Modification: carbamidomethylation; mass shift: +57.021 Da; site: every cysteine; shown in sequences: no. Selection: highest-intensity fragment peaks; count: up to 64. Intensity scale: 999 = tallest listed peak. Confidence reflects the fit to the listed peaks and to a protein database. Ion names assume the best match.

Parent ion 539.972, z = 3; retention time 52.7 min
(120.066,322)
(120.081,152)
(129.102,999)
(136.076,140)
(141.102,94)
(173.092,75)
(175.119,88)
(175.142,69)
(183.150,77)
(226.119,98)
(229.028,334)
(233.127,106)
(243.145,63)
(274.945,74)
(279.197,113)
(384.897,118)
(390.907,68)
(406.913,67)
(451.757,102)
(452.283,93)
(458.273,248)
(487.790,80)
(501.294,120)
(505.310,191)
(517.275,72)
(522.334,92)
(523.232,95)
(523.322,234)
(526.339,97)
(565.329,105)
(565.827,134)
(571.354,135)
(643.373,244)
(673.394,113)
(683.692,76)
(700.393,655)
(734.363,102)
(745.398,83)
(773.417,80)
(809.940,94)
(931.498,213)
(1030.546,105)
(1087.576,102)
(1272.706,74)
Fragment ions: 120.07 = y1; 773.42 = y7; 745.40 = y15(2+); 526.34 = b6; 673.39 = b7; 501.29 = b10(2+); 565.33 = b11(2+); 643.37 = b13(2+); 700.39 = b14(2+); 452.28 = b5-NH3; 120.08 = imm. F; 565.83 = b11(2+) 13C
Peptide: KALGVGFATRQVGNVT
Match confidence: almost certain, 99%
Other contenders: none close
Mods: none
Monoisotopic mass: 1616.8998 Da
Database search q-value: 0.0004
Protein: Fatty acid-binding protein, brain (FABP7, O15540)
Organism: Homo sapiens
Measured neutral mass: 1616.894 Da

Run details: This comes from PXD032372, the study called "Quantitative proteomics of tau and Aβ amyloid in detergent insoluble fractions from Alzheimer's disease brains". Species: Homo sapiens. Digest: Lys-N. Instrument and fragmentation method: Orbitrap Eclipse, HCD.